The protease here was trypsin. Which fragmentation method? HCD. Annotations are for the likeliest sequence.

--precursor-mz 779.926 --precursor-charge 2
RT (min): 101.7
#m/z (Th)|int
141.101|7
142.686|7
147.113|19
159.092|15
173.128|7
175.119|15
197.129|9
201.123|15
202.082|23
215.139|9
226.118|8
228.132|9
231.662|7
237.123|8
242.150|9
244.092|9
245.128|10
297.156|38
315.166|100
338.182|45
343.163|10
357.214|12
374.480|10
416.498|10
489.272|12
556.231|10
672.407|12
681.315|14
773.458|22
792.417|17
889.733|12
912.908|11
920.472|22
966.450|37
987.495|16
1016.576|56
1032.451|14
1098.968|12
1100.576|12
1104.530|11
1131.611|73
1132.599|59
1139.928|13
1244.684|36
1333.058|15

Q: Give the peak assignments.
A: 147.11 is y1; 672.41 is y6; 773.46 is y7; 1016.58 is y10; 1131.61 is y11; 1244.68 is y12; 202.08 is b2; 315.17 is b3; 357.21 is y3-NH3; 297.16 is b3-H2O; 173.13 is SL-CO internal; 201.12 is SL internal; 242.15 is QL internal

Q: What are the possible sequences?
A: NSLIDGSVTGQLQVK (0.99)

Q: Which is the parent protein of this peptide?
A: Translocation/assembly module TamB (B9G79_06800, A0A1Z3N775, Bdellovibrio bacteriovorus), residues 1080 to 1094.

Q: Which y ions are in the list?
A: y1, y6, y7, y10, y11 and y12.

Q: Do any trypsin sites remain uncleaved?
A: None.